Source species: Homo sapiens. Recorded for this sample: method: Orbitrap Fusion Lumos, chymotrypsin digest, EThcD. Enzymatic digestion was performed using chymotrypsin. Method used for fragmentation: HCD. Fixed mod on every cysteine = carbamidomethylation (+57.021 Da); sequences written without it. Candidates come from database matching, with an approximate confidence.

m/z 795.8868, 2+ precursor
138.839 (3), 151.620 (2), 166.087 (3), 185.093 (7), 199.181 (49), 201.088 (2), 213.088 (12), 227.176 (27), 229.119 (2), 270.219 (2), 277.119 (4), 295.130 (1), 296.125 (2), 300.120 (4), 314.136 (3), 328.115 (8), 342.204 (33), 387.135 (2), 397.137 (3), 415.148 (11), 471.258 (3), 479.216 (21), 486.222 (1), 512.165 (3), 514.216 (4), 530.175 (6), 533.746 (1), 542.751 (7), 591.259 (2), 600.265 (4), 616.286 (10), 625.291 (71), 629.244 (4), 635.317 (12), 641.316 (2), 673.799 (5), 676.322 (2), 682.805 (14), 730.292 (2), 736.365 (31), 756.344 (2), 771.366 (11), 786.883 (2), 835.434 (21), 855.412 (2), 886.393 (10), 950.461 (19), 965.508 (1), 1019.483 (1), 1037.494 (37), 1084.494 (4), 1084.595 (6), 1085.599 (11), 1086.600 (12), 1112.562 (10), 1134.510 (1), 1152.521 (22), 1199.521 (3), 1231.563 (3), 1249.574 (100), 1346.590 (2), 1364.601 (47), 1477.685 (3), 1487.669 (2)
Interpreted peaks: y(11) = 1249.574, y(11)++ = 625.291, a(2) = 199.181, y(12) = 1364.601, y(9) = 1037.494, b(3) = 342.204, y(6) = 736.365, b(2) = 227.176, y(10) = 1152.521, y(7) = 835.434, y(4) = 479.216, y(8) = 950.461, y(12)++ = 682.805, y(5) = 635.317, internal DP = 213.088, internal DPDS = 415.148, y(11)-H2O++ = 616.286, b(10) = 1112.562, internal DPD = 328.115, internal PS = 185.093, y(12)-H2O++ = 673.799, y(2)-H2O = 277.119, internal PDS = 300.120, internal PDSN(+0.98)V = 514.216, y(1) = 166.087, y(13) = 1477.685, internal PSE = 314.136, y(11)-H2O = 1231.563, internal LD = 229.119, y(12)-H2O = 1346.590, b(8) = 855.412, internal PSE-H2O = 296.125, b(6) = 641.316, precursor-H2O++ = 786.883, b(7) = 756.344, y(2) = 295.130, y(9)-H2O = 1019.483, y(10)-H2O = 1134.510
Proposed peptide: LLDPDSN(+0.98)VTRPSEF
Conf.: 99%
Modifications: deamidation on N7
Calculated mass: 1589.7573 Da
Share of listed intensity explained: 85%
Bonds covered: 12 of 13
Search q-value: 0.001
Observed mass: 1589.759 Da
Stretches of unproven order: P11-S12